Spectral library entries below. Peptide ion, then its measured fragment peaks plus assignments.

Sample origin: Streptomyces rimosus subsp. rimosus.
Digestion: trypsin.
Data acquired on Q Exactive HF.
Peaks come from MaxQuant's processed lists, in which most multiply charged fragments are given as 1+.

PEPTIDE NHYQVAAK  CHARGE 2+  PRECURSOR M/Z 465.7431
66.932 6%
70.066 14%
72.082 18% imm V
74.061 3%
84.045 2% imm Q-NH3
84.082 37% imm K-NH3
86.097 1%
87.056 4% a1
88.040 1%
101.071 3% imm Q
101.108 3% imm K
106.045 3%
110.072 47% imm H
112.087 1%
115.087 2%
120.081 3%
129.066 2%
129.103 64% y1-H2O
130.087 32% y1-NH3
136.076 4% imm Y
136.087 13%
138.066 5%
141.103 2%
147.113 53% y1
164.083 6%
165.114 3%
166.062 28%
169.097 5%
175.120 4%
179.092 4%
181.109 36%
191.086 7%
192.077 41%
200.140 7% y2-H2O
201.123 1% y2-NH3
207.088 7%
209.104 100%
217.074 3%
218.057 2%
218.151 28% y2
224.115 10% a2
226.120 2%
235.083 48% b2-NH3
235.119 2%
244.130 1%
252.110 52% b2
261.157 4%
272.120 4% b4(2+)
289.188 18% y3
292.130 14% int(YQ)
295.112 2%
299.172 3% int(QVA)
301.131 3% int(HY)
316.134 12%
362.177 2%
381.118 1%
388.257 11% y4
391.199 8% int(YQV)
397.162 3% b3-H2O
398.145 5% b3-NH3
399.204 3%
408.225 5%
415.173 17% b3
432.202 5%
462.235 4% int(YQVA)
463.203 5%
491.260 4%
498.305 2%
499.289 3% y5-NH3
514.231 2%
516.317 5% y5
526.207 8% b4-NH3
533.275 2%
543.234 20% b4
555.261 3%
560.215 2%
562.299 3%
577.246 2%
578.232 2%
599.289 2%
607.254 1%
608.247 3%
614.307 2% a5
625.278 5% b5-NH3
626.294 5%
642.302 18% b5
659.352 38%
670.327 2%
679.274 1%
679.381 33% y6
689.366 4%
696.310 5% b6-NH3
705.340 2%
713.339 6% b6
723.351 30%
816.439 33% y7
826.424 8%
878.416 10%
896.429 22%
913.456 21%
Probability: 99%

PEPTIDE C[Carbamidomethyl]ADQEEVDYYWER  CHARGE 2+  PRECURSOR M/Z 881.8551
129.102 2%
133.043 7% a1
136.076 10% imm Y
141.066 6%
147.112 3%
155.081 3%
158.092 2% y1-NH3
159.092 9% imm W
169.134 5%
171.076 2%
173.128 2%
175.120 18% y1
186.088 6%
187.053 3%
191.081 4%
197.128 3%
198.087 2%
201.123 2%
204.081 20% a2
227.103 2%
229.131 5%
232.076 14% b2
235.108 3%
244.093 4%
249.160 2%
254.150 5%
257.125 13%
268.166 2%
275.176 3%
304.163 4% y2
312.157 10%
321.156 3%
325.188 15%
330.166 4%
342.214 3%
347.103 13% b3
349.153 4%
364.129 7%
370.210 4%
375.168 8%
389.216 5%
392.194 15%
400.257 15%
402.175 2%
420.190 17%
425.239 2%
426.249 11%
434.242 3%
460.259 3%
462.234 3%
475.162 2% b4
488.253 10%
490.243 8% y3
505.279 10%
511.274 2%
512.249 4%
529.276 10%
533.275 5%
587.180 2% b5-NH3
604.206 2% b5
653.304 8% y4
655.276 5%
692.338 11%
816.370 22% y5
872.965 3%
873.475 5%
918.433 100%
922.447 2%
931.397 14% y6
990.519 2%
1021.513 4%
1027.482 2%
1030.469 14% y7
1033.464 7%
1052.514 3%
1095.516 2%
1106.498 3%
1134.590 2%
1137.606 3%
1141.506 3% y8-H2O
1156.524 2%
1159.510 21% y8
1172.560 3%
1181.546 2%
1196.565 4%
1205.633 2%
1229.583 95%
1270.558 4%
1288.555 12% y9
1330.635 4%
1334.722 3%
1342.663 7%
1362.712 8%
1363.693 5%
1384.646 2%
1398.599 6% y10-H2O
1400.583 2%
1416.612 7% y10
1531.628 11% y11
1563.734 2%
Probability: 99%

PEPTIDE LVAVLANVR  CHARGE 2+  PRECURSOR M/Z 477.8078
70.066 100%
70.070 3%
72.082 36% imm V
74.061 5%
84.044 4%
84.081 7%
86.097 64% imm L/I
101.071 4%
102.055 4%
106.045 3%
110.072 28%
112.087 7% imm R-NH3
113.071 2%
115.086 4%
116.071 3%
120.082 10%
127.086 3%
129.103 13%
130.065 4%
130.086 3%
136.076 16%
138.066 2%
141.102 2%
143.117 4%
147.113 11%
155.082 11%
157.097 3%
158.093 5% y1-NH3
159.078 6%
159.091 5%
169.097 2%
169.133 4%
170.117 4%
171.113 8%
173.092 2%
173.129 2%
175.119 55% y1
181.097 6%
183.112 2%
183.148 4%
185.091 5%
185.128 2%
185.165 17% a2
187.143 2%
191.079 4%
197.128 3%
199.107 9%
201.123 2%
211.143 2%
213.160 11% b2
215.138 2%
227.102 2%
228.134 2%
230.114 7%
230.149 3%
237.134 2%
242.150 3%
244.165 3%
246.180 2%
247.109 2%
248.161 10%
249.098 2%
251.149 4%
263.138 5%
265.118 4%
272.171 7%
273.118 6%
284.197 3% b3
291.143 3%
297.191 2%
303.204 2%
319.197 6%
331.158 5%
360.153 2%
360.196 2%
364.236 6%
382.209 2%
434.198 5%
435.237 3%
459.264 9% y4
460.207 3%
461.197 4%
469.798 2%
515.328 3%
543.360 4%
564.276 3%
572.350 4% y5
574.291 3%
614.395 2%
643.385 8%
658.385 4%
671.419 3% y6
702.344 4%
729.425 7%
742.455 16% y7
756.478 7%
757.467 2%
771.468 2%
857.523 9%
858.500 11%
Probability: 98%